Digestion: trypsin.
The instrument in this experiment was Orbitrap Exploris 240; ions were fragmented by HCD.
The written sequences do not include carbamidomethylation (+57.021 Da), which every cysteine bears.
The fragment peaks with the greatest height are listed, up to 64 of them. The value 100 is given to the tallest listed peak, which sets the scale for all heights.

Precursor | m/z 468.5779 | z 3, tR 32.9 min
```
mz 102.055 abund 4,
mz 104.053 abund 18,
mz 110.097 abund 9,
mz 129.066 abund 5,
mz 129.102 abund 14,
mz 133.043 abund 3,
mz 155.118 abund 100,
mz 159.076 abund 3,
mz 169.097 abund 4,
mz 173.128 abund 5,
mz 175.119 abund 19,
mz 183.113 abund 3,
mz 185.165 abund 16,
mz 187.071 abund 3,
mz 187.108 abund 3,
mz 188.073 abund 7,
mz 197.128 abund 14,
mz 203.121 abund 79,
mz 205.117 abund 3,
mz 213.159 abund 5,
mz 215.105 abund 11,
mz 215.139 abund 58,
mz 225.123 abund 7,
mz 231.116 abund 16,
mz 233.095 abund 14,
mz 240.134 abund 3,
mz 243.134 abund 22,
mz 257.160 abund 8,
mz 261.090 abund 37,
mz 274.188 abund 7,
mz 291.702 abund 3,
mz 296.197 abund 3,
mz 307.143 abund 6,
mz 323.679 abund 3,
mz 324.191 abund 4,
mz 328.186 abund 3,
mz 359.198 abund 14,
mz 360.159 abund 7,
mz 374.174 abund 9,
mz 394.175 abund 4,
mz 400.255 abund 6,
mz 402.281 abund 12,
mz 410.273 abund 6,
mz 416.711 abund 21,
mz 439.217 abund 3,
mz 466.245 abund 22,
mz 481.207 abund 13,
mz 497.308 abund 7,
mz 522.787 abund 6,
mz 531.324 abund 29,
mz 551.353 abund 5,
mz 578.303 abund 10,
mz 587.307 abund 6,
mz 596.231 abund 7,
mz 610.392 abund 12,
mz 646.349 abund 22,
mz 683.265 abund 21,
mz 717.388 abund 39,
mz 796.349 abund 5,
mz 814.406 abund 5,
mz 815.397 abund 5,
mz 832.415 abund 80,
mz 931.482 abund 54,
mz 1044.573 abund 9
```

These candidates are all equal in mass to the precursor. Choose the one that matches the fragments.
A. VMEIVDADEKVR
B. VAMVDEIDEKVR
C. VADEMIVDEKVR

Option A. In terms of matched b and y ions, the counts are 17 for A, 6 for B and 6 for C.

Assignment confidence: very strong, 99%
Interpreted peaks: y7+ (832.415), a2+ (203.121), int EI-CO (215.139), y8+ (931.482), y6+ (717.388), int ME (261.090), y4+ (531.324), int EI (243.134), y8++ (466.245), y5+ (646.349), y7++ (416.711), y1+ (175.119), imm. M (104.053), b2+ (231.116), int IV-CO (185.165), int ME-CO (233.095), y6++ (359.198), y3+ (402.281), y10-H2O++ (578.303), int MEI (374.174), y9+ (1044.573), y2-NH3+ (257.160), y2+ (274.188), b3+ (360.159), int EI-H2O (225.123), y9++ (522.787), y10++ (587.307), int IV (213.159), y7-H2O+ (814.406), imm. E (102.055), int DA-CO (159.076), y5++ (323.679), int DA (187.071), int IVD (328.186)